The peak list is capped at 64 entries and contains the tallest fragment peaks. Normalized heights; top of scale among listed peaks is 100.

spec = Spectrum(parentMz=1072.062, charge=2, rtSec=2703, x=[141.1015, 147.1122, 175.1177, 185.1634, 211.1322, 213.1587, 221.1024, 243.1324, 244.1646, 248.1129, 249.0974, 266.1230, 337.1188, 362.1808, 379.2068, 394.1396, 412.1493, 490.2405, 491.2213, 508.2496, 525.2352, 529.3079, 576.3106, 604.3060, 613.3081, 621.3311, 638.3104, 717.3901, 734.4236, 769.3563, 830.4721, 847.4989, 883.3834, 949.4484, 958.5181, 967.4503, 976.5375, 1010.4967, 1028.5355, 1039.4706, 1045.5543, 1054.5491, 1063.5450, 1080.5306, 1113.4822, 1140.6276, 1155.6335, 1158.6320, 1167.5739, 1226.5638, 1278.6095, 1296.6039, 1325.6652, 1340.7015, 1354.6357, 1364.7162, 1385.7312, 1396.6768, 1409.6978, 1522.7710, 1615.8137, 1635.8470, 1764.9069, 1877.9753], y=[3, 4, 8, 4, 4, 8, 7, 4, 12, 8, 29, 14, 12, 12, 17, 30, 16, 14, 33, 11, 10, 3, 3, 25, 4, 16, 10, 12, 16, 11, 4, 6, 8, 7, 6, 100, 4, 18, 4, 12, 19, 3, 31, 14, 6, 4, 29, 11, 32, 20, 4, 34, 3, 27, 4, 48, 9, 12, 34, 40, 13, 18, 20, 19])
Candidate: QHLEILLESIPTMFQESK (confidence 0.99)
Mods: none
Chemical formula: C96H155N23O30S
Explained intensity: 65%
Residues the ladder does not order: Q1-H2, P11-T12, F14-S17
Assignments:
* 967.4503 = y_8
* 1522.7710 = y_13
* 1409.6978 = y_12
* 1296.6039 = y_11
* 491.2213 = b_4-NH3
* 1167.5739 = y_10
* 1063.5450 = p-NH3^2
* 249.0974 = b_2-NH3
* 604.3060 = b_5-NH3
* 1764.9069 = y_15
* 1045.5543 = b_9-H2O
* 1877.9753 = y_16
* 1635.8470 = y_14
* 379.2068 = b_3
* 621.3311 = b_5
* 734.4236 = b_6
* 266.1230 = b_2
* 490.2405 = b_4-H2O
* 1080.5306 = y_9
* 362.1808 = b_3-NH3
* 717.3901 = b_6-NH3
* 508.2496 = b_4
* 1158.6320 = b_10-H2O
* 769.3563 = y_6
* 638.3104 = y_5
* 248.1129 = b_2-H2O
* 949.4484 = y_8-H2O
* 958.5181 = b_8-H2O
* 847.4989 = b_7
* 830.4721 = b_7-NH3
* 976.5375 = b_8
* 1278.6095 = y_11-H2O
* 243.1324 = LE internal
* 147.1122 = y_1

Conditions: organism=Arabidopsis thaliana. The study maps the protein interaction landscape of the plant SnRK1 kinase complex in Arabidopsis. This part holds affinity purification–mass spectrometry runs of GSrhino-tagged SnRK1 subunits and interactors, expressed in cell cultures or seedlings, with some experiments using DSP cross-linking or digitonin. Cleavage enzyme: trypsin.